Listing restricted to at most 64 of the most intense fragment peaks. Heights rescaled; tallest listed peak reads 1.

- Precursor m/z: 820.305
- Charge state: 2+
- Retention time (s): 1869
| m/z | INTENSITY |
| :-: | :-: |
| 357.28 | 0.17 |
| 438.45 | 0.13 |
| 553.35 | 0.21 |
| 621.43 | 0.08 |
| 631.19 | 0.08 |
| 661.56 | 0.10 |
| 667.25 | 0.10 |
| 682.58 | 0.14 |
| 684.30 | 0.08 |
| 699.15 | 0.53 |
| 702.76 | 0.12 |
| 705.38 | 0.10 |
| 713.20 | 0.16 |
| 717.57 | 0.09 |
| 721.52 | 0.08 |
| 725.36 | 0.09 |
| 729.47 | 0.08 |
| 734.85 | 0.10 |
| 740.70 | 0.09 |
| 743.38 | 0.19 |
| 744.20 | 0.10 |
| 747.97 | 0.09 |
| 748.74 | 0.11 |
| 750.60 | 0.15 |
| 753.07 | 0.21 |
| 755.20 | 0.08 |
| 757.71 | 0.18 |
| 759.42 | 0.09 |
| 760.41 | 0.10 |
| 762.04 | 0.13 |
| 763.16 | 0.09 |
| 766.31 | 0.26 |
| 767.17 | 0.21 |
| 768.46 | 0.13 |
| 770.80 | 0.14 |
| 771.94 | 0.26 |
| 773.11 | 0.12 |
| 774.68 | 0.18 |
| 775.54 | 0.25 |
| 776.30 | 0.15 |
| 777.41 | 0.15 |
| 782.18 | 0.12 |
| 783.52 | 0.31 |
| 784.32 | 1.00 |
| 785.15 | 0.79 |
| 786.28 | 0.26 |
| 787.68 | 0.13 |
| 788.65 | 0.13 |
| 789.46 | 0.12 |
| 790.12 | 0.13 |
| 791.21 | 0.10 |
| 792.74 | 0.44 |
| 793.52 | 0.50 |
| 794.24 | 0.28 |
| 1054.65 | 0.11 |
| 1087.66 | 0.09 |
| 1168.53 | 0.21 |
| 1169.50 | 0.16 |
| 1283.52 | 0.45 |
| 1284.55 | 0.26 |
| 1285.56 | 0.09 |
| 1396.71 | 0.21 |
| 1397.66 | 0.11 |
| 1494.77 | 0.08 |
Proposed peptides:
1. NEIDNY[Phospho]EEDYQK (0.90)
Explained intensity: 21%; Backbone bonds with an ion: 5 of 11; From protein: Spectrin beta chain, non-erythrocytic 1 (SPTBN1, Q01082); Position in protein: 1109-1120; Neutral mass: 1638.595 Da
Fragment ions: 699.15 y10²⁺ | 1283.52 y9 | 1284.55 y9 M+1 | 1168.53 y8 | 553.35 y4 | 1396.71 y10 | 357.28 b3 | 1169.50 y8 M+1 | 438.45 y3 | 1397.66 y10 M+1

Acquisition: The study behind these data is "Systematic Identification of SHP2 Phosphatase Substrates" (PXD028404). Derived from Homo sapiens. The sample: strain: HEK293 SHP2 knockout; material: cells; genotype: wild-type SHP2; treatment: EGF; extract: global, PT66 phosphotyrosine antibody and PolyMAC enrichment. The digest was prepared with trypsin. The spectra come from LTQ Orbitrap Velos, and fragmentation was by CID. Low-resolution MS/MS; allow 0.5 m/z on fragment masses.